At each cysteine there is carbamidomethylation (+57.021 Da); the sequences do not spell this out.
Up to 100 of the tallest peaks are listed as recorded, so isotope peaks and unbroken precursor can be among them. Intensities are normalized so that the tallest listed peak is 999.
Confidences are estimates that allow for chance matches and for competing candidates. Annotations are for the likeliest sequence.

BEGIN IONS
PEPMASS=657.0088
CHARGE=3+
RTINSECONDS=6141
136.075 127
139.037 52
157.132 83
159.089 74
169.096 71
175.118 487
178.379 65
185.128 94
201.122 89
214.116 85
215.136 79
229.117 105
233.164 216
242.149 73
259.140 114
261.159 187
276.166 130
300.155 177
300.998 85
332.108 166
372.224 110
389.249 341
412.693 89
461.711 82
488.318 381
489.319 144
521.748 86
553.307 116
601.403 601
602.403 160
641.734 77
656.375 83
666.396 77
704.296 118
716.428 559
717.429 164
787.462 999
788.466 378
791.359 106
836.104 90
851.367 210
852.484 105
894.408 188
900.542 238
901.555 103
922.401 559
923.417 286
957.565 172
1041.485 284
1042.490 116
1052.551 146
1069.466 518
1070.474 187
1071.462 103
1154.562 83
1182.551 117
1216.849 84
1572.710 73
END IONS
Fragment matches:
* 175.118 = y1
* 276.166 = y2
* 389.249 = y3
* 488.318 = y4
* 601.403 = y5
* 716.428 = y6
* 787.462 = y7
* 900.542 = y8
* 704.296 = b6
* 851.367 = b7
* 922.401 = b8
* 461.711 = b8^2+
* 1069.466 = b9
* 1182.551 = b10
* 259.140 = y2-17
* 372.224 = y3-17
* 894.408 = a8
* 1154.562 = a10
* 157.132 = int. LA-28
* 185.128 = int. LA
* 201.122 = int. DL-28
* 215.136 = int. LT
* 229.117 = int. DL
* 233.164 = int. FL-28
* 261.159 = int. FL
* 300.155 = int. LAD
* 489.319 = y4 isotope
* 602.403 = y5 isotope
* 717.429 = y6 isotope
* 788.466 = y7 isotope
* 1070.474 = b9 isotope
Best candidate: MTGREEFAFLADLVLTR, 99%
Molecular formula: C88H141N23O26S
Monoisotopic mass: 1968.0139 Da
Intensity explained: 73%
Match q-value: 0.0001
Source protein: Putative Peptidase U62, TldE-like (NITMOv2_4830, A0A0K2GJR6)
Location: 13-29

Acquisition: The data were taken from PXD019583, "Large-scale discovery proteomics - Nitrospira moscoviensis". The material is from Nitrospira moscoviensis. Conditions of this sample: run type: fraction series; strain: M-1; genome: NZ_CP011801.1; material: cells; medium: NOB mineral salts medium with nitrite; setting: membrane bioreactor, steady state; extract: soluble protein fraction, high pH reversed-phase fractionated; fraction: high pH fraction 7. Peptides were produced with trypsin as the protease. The instrument was Q Exactive.